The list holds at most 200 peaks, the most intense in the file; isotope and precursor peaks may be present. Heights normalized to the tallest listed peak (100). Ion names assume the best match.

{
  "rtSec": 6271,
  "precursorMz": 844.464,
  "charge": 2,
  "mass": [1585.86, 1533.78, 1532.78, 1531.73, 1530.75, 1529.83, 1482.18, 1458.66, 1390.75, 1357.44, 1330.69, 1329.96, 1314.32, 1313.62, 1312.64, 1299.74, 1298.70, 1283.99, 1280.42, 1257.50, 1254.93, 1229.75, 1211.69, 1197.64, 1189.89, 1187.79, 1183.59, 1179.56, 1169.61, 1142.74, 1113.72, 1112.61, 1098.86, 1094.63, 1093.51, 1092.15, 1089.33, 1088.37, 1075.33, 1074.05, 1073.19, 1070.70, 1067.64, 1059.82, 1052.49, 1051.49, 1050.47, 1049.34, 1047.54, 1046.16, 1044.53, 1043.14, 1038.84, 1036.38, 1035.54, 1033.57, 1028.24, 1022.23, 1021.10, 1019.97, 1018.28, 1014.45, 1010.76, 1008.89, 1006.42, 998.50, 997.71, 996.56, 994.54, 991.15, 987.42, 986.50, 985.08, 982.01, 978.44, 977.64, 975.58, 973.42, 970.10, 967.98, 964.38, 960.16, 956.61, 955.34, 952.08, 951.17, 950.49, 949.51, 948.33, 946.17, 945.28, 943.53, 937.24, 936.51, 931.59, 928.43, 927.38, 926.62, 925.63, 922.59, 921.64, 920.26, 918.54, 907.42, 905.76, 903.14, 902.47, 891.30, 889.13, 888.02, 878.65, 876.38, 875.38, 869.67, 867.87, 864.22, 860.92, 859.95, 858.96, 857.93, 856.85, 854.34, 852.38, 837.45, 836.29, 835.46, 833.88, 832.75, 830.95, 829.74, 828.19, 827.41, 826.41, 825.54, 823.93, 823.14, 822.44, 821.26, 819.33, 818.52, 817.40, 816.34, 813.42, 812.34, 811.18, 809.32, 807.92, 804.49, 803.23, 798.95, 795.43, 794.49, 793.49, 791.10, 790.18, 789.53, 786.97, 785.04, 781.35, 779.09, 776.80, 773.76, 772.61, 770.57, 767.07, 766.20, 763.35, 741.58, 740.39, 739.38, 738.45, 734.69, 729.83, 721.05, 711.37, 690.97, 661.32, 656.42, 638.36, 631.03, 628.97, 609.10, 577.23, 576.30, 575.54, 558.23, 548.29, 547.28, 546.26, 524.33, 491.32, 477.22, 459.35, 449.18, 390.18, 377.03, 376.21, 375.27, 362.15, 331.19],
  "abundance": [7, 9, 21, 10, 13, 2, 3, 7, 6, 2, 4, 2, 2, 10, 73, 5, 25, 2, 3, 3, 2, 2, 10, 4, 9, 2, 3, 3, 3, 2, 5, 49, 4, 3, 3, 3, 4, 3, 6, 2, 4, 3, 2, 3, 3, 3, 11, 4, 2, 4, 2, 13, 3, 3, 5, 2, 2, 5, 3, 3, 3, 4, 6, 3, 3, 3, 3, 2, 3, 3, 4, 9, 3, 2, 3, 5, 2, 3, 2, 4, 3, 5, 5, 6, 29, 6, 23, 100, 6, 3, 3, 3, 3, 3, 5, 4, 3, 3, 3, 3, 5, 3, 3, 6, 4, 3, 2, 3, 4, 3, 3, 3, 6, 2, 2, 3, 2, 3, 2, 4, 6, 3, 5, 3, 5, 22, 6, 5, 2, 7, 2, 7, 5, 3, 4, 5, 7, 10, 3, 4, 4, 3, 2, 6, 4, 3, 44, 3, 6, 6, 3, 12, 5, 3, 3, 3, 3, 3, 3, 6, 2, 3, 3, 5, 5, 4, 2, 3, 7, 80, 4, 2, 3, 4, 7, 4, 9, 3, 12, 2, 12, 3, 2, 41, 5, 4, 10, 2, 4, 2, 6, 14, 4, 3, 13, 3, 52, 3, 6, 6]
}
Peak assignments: y1 +K[TMT6plex] 376.21, y2 +D 491.32, y3 +F 638.36, y6 +PLT 949.51, y7 +Y 1112.61, y8 +V 1211.69, y9 +S 1298.70, b1 +[TMT6plex]-C[Carbamidomethyl] 390.18, b2 +S 477.22, b3 +V 576.30, b7 1050.47, b8 +F 1197.64, b9 +D 1312.64, y7-H2O 1094.63, b3-H2O 558.23, b8-H2O 1179.56, a1 362.15, a2 449.18, a3 548.29, a4 711.37, y4 or b4 739.38, y1 iso1 377.03, b3 iso1 577.23, y6 iso1 950.49, b7 iso1 1051.49, y7 iso1 1113.72, y9 iso1 1299.74, b9 iso1 1313.62
Proposed sequence: [TMT6plex]-C[Carbamidomethyl]SVYPLTFDK[TMT6plex]
How sure: 99%
Calculated mass: 1686.9057 Da
Share of listed intensity explained: 42%
Bonds covered: 7 of 9
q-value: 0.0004
Source protein: Guanine nucleotide-binding protein subunit beta-5 (GNB5, O14775)
Order not shown by the fragments: P5-T7

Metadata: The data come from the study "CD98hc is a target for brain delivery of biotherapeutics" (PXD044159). This one is from Homo sapiens. Protease used: trypsin. The spectra come from Orbitrap Fusion, and fragmentation was by CID. Fragment m/z values are accurate only to about 0.5.